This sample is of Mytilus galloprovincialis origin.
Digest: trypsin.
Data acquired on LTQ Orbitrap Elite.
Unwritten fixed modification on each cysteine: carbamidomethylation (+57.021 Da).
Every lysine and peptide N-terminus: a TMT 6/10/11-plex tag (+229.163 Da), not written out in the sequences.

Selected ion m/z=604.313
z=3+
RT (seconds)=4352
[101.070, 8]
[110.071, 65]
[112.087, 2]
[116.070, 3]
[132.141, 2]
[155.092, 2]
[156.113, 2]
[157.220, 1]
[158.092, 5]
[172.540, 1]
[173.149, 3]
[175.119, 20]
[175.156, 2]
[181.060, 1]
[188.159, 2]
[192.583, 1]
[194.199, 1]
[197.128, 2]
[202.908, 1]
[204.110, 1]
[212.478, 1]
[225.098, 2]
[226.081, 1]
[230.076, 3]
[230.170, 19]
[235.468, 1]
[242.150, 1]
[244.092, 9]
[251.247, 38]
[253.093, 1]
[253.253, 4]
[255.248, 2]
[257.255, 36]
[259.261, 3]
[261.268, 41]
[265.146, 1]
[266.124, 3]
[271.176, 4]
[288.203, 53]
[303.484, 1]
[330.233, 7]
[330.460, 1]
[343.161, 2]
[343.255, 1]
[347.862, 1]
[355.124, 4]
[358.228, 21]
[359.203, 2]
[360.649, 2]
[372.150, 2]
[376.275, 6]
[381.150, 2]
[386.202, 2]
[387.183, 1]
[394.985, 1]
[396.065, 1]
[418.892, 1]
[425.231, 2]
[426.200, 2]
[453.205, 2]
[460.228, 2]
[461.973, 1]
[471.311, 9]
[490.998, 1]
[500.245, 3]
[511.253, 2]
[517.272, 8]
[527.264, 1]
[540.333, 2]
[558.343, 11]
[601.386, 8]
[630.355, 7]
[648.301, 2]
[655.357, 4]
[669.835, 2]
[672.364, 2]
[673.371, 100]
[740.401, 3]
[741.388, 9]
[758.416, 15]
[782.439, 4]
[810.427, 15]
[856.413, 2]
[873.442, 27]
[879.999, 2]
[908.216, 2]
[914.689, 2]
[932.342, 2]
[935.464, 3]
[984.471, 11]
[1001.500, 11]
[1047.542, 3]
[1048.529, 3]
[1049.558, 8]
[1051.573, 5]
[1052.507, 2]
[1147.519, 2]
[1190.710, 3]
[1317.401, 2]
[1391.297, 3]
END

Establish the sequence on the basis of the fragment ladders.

The uncharged mass of the precursor at m/z 604.313 (3+) is 1809.917 Da.

y series from the C-terminal end, starting value H2O + H+ (19.018):
y1 175.119: +156.101 = R
y2 288.203: +113.084 = L/I
y4 517.272: +229.069 = a gap consistent with D + N
y5 630.355: +113.083 = L/I
y6 758.416: +128.061 = Q
y7 873.442: +115.026 = D
y8 1001.500: +128.058 = Q
Last y ion to MH+: 809.42 = a gap, not read here

With a proton (1.007) as the starting point, the b ladder from the N-terminus reads:
b1 358.228: +357.221 = Q with the terminal +229.16
b2 471.311: +113.083 = L/I
b3 558.343: +87.032 = S
b4 673.371: +115.028 = D
b5 810.427: +137.056 = H

Together the steps give QLSDHQDQL{229.069}LR, with each open stretch written as its mass. L = Leu or Ile.

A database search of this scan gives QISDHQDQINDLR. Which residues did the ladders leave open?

229.069: ND, 229.070 by calculation
The whole peptide comes to 1809.917 Da, against 1809.917 measured.

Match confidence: confident, 99%
What each peak is: 101.070 = immonium Q, 110.071 = immonium H, 112.087 = immonium R-NH3, 158.092 = y1-NH3, 175.119 = y1, 225.098 = internal-DH-CO, 230.076 = internal-ND, 230.170 = cleaved tag, 242.150 = internal-QI, 244.092 = internal-QD, 253.093 = internal-DH, 266.124 = internal-HQ, 271.176 = y2-NH3, 288.203 = y2, 330.233 = a1, 343.161 = internal-IND, 358.228 = b1, 372.150 = internal-QDQ, 381.150 = internal-DHQ, 386.202 = y3-NH3, 453.205 = internal-ISDH, 471.311 = b2, 500.245 = y4-NH3, 517.272 = y4, 527.264 = b7++, 540.333 = b3-H2O, 558.343 = b3, 630.355 = y5, 655.357 = b4-H2O, 673.371 = b4, 740.401 = y6-H2O, 741.388 = y6-NH3, 758.416 = y6, 782.439 = a5, 810.427 = b5, 856.413 = y7-NH3, 873.442 = y7, 984.471 = y8-NH3, 1001.500 = y8